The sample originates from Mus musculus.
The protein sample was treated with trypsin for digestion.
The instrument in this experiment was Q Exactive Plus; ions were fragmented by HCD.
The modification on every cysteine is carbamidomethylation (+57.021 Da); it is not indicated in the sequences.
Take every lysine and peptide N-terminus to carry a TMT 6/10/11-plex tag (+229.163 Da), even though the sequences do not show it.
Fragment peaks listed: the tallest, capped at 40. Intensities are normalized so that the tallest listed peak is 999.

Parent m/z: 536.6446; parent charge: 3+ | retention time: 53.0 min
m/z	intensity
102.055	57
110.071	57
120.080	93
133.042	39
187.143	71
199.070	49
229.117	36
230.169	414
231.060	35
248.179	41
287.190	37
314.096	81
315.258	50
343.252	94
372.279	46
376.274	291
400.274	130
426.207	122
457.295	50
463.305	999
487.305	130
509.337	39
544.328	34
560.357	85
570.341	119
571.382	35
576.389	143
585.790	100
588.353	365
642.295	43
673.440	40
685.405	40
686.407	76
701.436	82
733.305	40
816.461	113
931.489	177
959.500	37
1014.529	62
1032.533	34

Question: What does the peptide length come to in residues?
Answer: Residue count: 11.

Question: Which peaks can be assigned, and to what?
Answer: 376.274 -> y1 +K | 463.305 -> y2 +S | 576.389 -> y3 +I | 343.252 -> b1 +I | 400.274 -> b2 +G | 487.305 -> b3 +S | 588.353 -> b4 +T | 701.436 -> b5 +I | 816.461 -> b6 +D | 931.489 -> b7 +D | 1032.533 -> b8 +T | 570.341 -> b4-H2O | 1014.529 -> b8-H2O | 315.258 -> a1 | 372.279 -> a2 | 560.357 -> a4 | 673.440 -> a5 | 229.117 -> int. ID | 231.060 -> int. DD | 230.169 -> whole tag

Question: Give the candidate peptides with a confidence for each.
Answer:
#1 IGSTIDDTISK [99%]

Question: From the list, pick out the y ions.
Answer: y1, y2 and y3.

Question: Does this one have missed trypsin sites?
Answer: Missed sites: 0.

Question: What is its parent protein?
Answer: Clathrin interactor 1 (Clint1, Q99KN9), residues 216 to 226.

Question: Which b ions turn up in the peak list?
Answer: b1, b2, b3, b4, b5, b6, b7 and b8.